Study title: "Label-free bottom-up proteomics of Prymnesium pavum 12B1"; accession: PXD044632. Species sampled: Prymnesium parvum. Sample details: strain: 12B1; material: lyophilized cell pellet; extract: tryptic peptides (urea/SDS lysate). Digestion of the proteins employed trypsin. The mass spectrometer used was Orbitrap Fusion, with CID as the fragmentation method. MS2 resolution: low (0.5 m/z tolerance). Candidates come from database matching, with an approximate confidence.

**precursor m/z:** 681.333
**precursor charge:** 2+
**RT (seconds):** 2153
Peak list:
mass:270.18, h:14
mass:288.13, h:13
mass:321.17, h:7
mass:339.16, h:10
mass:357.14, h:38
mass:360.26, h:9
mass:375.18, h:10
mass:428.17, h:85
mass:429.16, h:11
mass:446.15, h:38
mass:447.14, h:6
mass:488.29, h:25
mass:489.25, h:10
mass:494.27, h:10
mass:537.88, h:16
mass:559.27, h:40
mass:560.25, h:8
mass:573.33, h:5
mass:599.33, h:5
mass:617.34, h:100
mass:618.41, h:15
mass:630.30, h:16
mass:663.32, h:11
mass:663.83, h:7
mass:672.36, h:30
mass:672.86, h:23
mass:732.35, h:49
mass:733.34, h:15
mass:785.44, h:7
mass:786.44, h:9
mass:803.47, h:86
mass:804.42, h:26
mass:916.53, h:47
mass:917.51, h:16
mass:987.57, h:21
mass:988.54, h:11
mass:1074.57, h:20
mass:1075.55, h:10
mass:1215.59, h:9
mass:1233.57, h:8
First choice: (+42.01)-SSASALADEQGRK 99%
Monoisotopic mass: 1360.6583 Da
Share of listed intensity explained: 93%
Bonds covered: 10 of 12
From protein: RRM domain-containing protein (AB1Y20_006606, A0AB34IZB2)
Identified fragments: 270.18 (b3-H2O), 288.13 (b3), 357.14 (b4-H2O), 360.26 (y3), 375.18 (b4), 428.17 (b5-H2O), 429.16 (b5-H2O isotope), 446.15 (b5), 447.14 (b5 isotope), 488.29 (y4), 489.25 (y4 isotope), 494.27 (y9++), 537.88 (y10++), 559.27 (b6), 560.25 (b6 isotope), 573.33 (y11++), 599.33 (y5-H2O), 617.34 (y5), 618.41 (y5 isotope), 630.30 (b7), 672.36 (p-H2O++), 732.35 (y6), 733.34 (y6 isotope), 785.44 (y7-H2O), 786.44 (y7-NH3), 803.47 (y7), 804.42 (y7 isotope), 916.53 (y8), 917.51 (y8 isotope), 987.57 (y9), 988.54 (y9 isotope), 1074.57 (y10), 1075.55 (y10 isotope), 1215.59 (b12)